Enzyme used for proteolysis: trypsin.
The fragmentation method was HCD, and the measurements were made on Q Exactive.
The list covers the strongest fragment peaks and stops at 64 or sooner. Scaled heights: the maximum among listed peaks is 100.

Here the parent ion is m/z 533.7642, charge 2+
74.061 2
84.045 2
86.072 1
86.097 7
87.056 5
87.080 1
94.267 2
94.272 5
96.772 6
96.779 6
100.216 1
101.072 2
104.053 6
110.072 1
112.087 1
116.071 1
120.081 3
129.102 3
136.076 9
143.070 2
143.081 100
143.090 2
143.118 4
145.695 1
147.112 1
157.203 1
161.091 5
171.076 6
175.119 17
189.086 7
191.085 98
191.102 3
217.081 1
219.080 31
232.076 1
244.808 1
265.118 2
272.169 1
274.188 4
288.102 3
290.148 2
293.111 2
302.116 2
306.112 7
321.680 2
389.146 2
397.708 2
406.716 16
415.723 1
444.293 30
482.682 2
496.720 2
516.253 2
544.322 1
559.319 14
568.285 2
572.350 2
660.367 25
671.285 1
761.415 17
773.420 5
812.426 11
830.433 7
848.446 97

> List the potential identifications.
SMSTTDGLVR - 0.99

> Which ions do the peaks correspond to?
  74.061 imm T
  86.097 imm L/I
  104.053 imm M
  112.087 imm R-NH3
  161.091 internal-ST-CO
  171.076 internal-ST-H2O
  175.119 y(1)
  189.086 internal-ST
  191.085 a(2)
  217.081 internal-TD
  219.080 b(2)
  274.188 y(2)
  288.102 b(3)-H2O
  306.112 b(3)
  321.680 y(6)-H2O++
  389.146 b(4)-H2O
  415.723 y(8)-H2O++
  444.293 y(4)
  559.319 y(5)
  660.367 y(6)
  761.415 y(7)
  830.433 y(8)-H2O
  848.446 y(8)

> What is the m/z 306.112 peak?
Peak m/z 306.112 -> b(3): the first 3 residues (SMS), charge 1+.